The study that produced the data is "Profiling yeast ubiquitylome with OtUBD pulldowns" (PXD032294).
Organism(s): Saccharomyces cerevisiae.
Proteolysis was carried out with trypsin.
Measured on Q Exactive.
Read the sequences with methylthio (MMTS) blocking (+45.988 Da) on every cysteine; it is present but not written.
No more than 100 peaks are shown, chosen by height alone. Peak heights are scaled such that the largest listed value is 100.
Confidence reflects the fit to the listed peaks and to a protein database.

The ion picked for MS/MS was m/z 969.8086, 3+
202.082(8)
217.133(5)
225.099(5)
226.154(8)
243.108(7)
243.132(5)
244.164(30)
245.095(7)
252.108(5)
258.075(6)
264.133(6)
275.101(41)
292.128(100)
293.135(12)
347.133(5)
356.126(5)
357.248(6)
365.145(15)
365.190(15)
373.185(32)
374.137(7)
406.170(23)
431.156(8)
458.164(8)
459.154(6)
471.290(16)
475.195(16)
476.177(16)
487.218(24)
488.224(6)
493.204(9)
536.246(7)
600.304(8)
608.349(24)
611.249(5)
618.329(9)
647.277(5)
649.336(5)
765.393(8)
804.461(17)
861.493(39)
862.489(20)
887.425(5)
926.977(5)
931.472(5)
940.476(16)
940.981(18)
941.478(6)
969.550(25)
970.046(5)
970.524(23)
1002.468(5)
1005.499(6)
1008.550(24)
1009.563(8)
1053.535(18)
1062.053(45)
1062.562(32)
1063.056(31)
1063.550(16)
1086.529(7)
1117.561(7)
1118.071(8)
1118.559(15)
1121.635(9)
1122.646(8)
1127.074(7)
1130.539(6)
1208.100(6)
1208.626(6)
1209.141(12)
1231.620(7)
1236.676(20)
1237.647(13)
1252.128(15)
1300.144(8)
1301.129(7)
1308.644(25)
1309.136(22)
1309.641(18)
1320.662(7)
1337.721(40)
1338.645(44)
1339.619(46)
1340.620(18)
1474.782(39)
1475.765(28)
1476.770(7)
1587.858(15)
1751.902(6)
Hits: {"YQNSYEPFQYLHTDIFGPVHNLPK": 0.99}
Formula: C137H191N33O38
Matched intensity: 63%
Cleavages seen: 16 of 23
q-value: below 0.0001
Neutral mass: 2906.404 Da
Residues the ladder does not order: Y1-Q2, Y5-E6, P7-Y10, P18-V19, P23-K24
Fragment assignments: b(2) at 292.128; y(18)^2+ at 1062.053; b(2)-NH3 at 275.101; y(12) at 1337.721; y(13) at 1474.782; y(8) at 861.493; internal PFQ at 373.185; y(18)^2+ isotope at 1062.562; y(18)^2+ 2nd isotope at 1063.056; y(2) at 244.164; y(22)^2+ at 1308.644; y(5) at 608.349; y(9) at 1008.550; b(3) at 406.170; y(22)^2+ isotope at 1309.136; y(11) at 1236.676; y(22)^2+ 2nd isotope at 1309.641; y(18)-NH3^2+ at 1053.535; y(7) at 804.461; b(4)-NH3 at 476.177; y(18)^2+ 3rd isotope at 1063.550; y(4) at 471.290; b(4)-H2O at 475.195; y(14) at 1587.858; internal NSY at 365.145; internal HNL at 365.190; b(2) isotope at 293.135; b(4) at 493.204; y(10) at 1121.635; y(22)-NH3^2+ at 1300.144; y(9) isotope at 1009.563; y(19)-H2O^2+ isotope at 1118.071; internal NS at 202.082; y(2)-H2O at 226.154; y(10) isotope at 1122.646; internal PFQY at 536.246; internal QN at 243.108; y(19)-H2O^2+ at 1117.561; y(20)^2+ at 1208.100; a(2) at 264.133; y(3) at 357.248; internal NSY-H2O at 347.133; y(16)-NH3^2+ at 931.472; internal PFQYL at 649.336; internal HN at 252.108